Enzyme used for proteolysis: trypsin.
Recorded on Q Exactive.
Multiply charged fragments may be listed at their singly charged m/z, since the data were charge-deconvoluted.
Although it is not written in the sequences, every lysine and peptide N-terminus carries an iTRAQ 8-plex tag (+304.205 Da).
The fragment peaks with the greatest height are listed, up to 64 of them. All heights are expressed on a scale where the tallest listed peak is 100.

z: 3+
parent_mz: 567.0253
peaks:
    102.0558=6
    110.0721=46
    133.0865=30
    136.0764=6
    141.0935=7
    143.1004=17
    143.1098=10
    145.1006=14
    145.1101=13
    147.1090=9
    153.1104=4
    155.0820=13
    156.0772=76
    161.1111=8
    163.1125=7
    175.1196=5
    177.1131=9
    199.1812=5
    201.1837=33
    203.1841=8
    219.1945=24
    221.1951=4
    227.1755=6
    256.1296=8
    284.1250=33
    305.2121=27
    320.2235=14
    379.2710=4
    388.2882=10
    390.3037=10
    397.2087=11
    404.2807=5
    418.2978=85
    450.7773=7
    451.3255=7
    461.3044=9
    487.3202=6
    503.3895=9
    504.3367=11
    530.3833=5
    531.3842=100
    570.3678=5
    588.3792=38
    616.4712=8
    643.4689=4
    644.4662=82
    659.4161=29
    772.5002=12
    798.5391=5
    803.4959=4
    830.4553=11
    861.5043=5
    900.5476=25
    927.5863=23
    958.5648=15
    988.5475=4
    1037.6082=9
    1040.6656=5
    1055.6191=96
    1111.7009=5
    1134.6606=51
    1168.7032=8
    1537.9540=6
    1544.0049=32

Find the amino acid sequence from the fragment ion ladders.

Charge 3+ and m/z 567.0253 put the neutral mass of the precursor at 1698.054 Da.

Start at 19.018 (water plus a proton) and follow the y series from the C-terminus:
y1 156.0772: +137.0594 = H
y2 588.3792: +432.3020 = K(+304.21)
y3 659.4161: +71.0369 = A
y4 772.5002: +113.0841 = L/I
y ion 958.5648: +186.0646 = maybe W, or A + D, or E + G; order not shown
y ion 1055.6191: +97.0543 = P
y ion 1168.7032: +113.0841 = L/I
Delta mass, final y ion to intact peptide (MH+): 530.36 = a mass that would fit L/I + L/I, after taking off the terminal +304.21

b fragments, read from the N-terminus, starting with one proton (1.007):
b1 418.2978: +417.2905 = L/I with the terminal +304.21
b2 531.3842: +113.0864 = L/I
b3 644.4662: +113.0820 = L/I
b5 798.5391: +154.0729 = maybe G + P; order not shown
b6 927.5863: +129.0472 = E
b7 1040.6656: +113.0793 = L/I
b8 1111.7009: +71.0353 = A
b9 1544.0049: +432.3040 = K(+304.21)
Subtract the last b ion from the whole peptide (MH+, less water): 137.05 = H

The complement of y 958.5648 lies 57.04 from b 798.5391: G

This spectrum was matched to LLLPGELAKH, which has a computed mass of 1698.065 Da. Caveat: nothing in these steps tells L from I.

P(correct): 99%
Peak assignments: 102.0558 is immonium E, 110.0721 is immonium H, 155.0820 is PG internal, 156.0772 is y1, 199.1812 is LL-CO internal, 227.1755 is LL internal, 284.1250 is PGE internal, 305.2121 is intact tag, 390.3037 is a1, 397.2087 is LPGE internal, 418.2978 is b1, 503.3895 is a2, 531.3842 is b2, 570.3678 is y2-H2O, 588.3792 is y2, 616.4712 is a3, 644.4662 is b3, 659.4161 is y3, 772.5002 is y4, 798.5391 is b5, 900.5476 is PGELAK internal, 927.5863 is b6, 958.5648 is y6, 1037.6082 is y7-H2O, 1040.6656 is b7, 1055.6191 is y7, 1111.7009 is b8, 1168.7032 is y8, 1544.0049 is b9